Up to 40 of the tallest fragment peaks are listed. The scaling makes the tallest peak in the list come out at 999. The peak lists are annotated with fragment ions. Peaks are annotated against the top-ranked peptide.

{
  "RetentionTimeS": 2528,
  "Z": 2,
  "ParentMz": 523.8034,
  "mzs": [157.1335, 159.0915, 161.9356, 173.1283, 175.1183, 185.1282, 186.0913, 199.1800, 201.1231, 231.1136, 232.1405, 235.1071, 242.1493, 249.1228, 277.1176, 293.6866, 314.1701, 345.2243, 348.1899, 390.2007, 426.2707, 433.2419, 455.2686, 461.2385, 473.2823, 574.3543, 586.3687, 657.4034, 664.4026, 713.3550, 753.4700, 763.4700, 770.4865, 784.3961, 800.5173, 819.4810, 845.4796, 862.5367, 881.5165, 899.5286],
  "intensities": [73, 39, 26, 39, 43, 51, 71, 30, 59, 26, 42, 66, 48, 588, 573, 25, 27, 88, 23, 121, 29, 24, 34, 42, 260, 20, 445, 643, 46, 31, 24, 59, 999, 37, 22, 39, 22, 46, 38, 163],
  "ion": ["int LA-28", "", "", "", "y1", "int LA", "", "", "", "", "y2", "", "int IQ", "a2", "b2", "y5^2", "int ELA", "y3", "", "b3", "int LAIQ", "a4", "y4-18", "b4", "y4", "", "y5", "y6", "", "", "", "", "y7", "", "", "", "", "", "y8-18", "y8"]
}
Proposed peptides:
1. FELAIQLGR: 99%
Modified residues: none
Calculated mass: 1045.5920 Da
Explained intensity: 86%
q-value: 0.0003
Precursor neutral mass: 1045.592 Da
Residues the ladder does not order: none

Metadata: organism=Arabidopsis thaliana. Affinity purification coupled to mass spectrometry in Arabidopsis cell suspension cultures was used to define the composition of the outer kinetochore KMN complex in plants. DSN1, CSM1 (N- and C-terminal GSrhino fusions) and KNL1 (N-terminal fusion) served as baits, each purified in triplicate. Interactors were filtered against a large control AP-MS dataset of non-related baits. Arabidopsis cell cultures expressing GSrhino-tagged baits; GSrhino affinity pull-down, on-bead tryptic digestion; LC-MS/MS on Q Exactive; NSAF-based filtering against a control AP-MS dataset. Sample conditions: material: cell suspension culture; extract: GSrhino affinity purification, on-bead digest. Digestion protease: trypsin. Spectrometer: Q Exactive.